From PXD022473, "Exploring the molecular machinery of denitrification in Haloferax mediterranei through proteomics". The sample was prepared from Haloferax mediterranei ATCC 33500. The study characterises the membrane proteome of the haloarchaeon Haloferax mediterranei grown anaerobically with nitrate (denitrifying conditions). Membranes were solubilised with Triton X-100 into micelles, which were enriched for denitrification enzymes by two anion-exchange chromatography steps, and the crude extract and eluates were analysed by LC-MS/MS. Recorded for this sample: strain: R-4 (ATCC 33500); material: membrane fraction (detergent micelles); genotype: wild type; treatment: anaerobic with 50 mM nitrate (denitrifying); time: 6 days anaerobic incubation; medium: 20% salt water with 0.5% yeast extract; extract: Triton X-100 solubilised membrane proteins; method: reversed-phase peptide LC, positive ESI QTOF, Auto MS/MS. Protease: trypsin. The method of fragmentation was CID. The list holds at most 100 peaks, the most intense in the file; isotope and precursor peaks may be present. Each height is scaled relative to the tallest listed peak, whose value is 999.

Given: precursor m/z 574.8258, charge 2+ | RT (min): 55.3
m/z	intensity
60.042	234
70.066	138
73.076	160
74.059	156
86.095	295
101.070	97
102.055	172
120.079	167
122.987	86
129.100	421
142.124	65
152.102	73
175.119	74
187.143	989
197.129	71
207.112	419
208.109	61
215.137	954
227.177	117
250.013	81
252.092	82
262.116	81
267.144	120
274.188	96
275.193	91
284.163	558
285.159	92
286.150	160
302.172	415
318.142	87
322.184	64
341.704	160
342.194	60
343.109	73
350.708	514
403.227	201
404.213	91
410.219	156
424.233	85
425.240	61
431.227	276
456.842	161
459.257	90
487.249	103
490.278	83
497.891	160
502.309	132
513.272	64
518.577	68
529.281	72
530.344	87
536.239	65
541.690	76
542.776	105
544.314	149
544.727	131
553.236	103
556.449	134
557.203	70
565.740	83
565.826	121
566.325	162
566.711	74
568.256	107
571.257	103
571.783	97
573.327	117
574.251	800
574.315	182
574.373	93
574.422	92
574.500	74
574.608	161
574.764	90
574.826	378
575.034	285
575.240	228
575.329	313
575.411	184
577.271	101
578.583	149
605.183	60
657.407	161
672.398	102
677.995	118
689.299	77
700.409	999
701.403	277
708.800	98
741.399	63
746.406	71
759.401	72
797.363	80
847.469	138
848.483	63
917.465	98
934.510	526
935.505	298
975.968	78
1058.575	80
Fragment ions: imm(P) at 70.066, a1 at 74.059, imm(L/I) at 86.095, imm(F) at 120.079, y1 at 175.119, a2 at 187.143, b2-H2O at 197.129, b2 at 215.137, y2 at 274.188, b3-H2O at 284.163, b3 at 302.172, y6-H2O++ at 341.704, y6-NH3++ at 342.194, y6++ at 350.708, b4-H2O at 431.227, y4 at 502.309, p-H2O++ at 565.826, p-H2O++ isotope at 566.325, p++ at 574.826, p++ isotope at 575.329, y6 at 700.409, y7 at 847.469, y8-NH3 at 917.465, y8 at 934.510, y8 isotope at 935.505
Possible sequences:
* TLSFPTGK(carb)VR	0.90
Modified residues: carbamylation on K8
Molecular formula: C51H85N15O15
Share of listed intensity explained: 46%
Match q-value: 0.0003
Protein match: Respiratory nitrate reductase subunit alpha (narG, I3R9M9)
Protein positions: 538-547
Taxon: Haloferax mediterranei
Stretches of unproven order: T1-L2, P5-T6, G7-K8